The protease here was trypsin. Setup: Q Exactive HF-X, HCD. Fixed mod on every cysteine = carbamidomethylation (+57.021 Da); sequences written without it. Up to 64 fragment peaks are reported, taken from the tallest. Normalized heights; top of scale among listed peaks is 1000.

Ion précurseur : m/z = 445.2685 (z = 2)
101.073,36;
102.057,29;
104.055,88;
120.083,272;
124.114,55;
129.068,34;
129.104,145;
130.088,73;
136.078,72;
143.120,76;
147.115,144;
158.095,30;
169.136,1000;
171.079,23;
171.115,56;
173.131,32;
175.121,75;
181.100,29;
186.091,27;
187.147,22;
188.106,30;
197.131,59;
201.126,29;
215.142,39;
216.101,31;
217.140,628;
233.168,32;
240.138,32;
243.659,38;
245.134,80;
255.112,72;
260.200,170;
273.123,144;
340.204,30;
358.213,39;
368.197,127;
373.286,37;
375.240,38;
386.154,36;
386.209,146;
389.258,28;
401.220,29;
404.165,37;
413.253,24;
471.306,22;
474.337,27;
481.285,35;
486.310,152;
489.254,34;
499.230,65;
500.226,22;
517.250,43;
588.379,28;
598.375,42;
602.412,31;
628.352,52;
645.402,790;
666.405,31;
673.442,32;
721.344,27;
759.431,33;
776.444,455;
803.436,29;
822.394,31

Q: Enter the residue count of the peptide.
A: 8 residues.

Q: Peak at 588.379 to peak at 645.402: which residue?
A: A gap of 57.023 fits glycine (G), residue mass 57.021.

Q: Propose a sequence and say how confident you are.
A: LMGNTIIK
Assignment confidence: 99%

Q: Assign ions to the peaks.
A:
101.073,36 ?;
102.057,29 ?;
104.055,88 M immonium;
120.083,272 ?;
124.114,55 ?;
129.068,34 ?;
129.104,145 y1-18;
130.088,73 y1-17;
136.078,72 ?;
143.120,76 ?;
147.115,144 y1;
158.095,30 ?;
169.136,1000 ?;
171.079,23 ?;
171.115,56 ?;
173.131,32 ?;
175.121,75 ?;
181.100,29 ?;
186.091,27 ?;
187.147,22 internal TI-28;
188.106,30 internal NT-28;
197.131,59 internal TI-18;
201.126,29 ?;
215.142,39 internal TI;
216.101,31 internal NT;
217.140,628 a2;
233.168,32 ?;
240.138,32 ?;
243.659,38 ?;
245.134,80 b2;
255.112,72 internal GNT-18;
260.200,170 y2;
273.123,144 internal GNT;
340.204,30 ?;
358.213,39 ?;
368.197,127 ?;
373.286,37 y3;
375.240,38 ?;
386.154,36 ?;
386.209,146 internal GNTI;
389.258,28 ?;
401.220,29 ?;
404.165,37 internal MGNT;
413.253,24 ?;
471.306,22 ?;
474.337,27 y4;
481.285,35 ?;
486.310,152 ?;
489.254,34 a5;
499.230,65 ?;
500.226,22 b5-17;
517.250,43 b5;
588.379,28 y5;
598.375,42 ?;
602.412,31 ?;
628.352,52 ?;
645.402,790 y6;
666.405,31 ?;
673.442,32 ?;
721.344,27 ?;
759.431,33 ?;
776.444,455 y7;
803.436,29 ?;
822.394,31 ?

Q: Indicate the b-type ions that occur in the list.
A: b2 and b5.

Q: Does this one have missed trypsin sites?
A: None were missed.

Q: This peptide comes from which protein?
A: ATP-dependent Clp protease ATP-binding subunit ClpC (CKN69_07435, A0A2R7ZQK6, Carnobacterium divergens), residues 734 to 741; it is shared, with other genes numbering 1.

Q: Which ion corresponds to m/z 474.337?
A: m/z 474.337 is identified as y4, representing the last 4 residues (TIIK), charge 1+.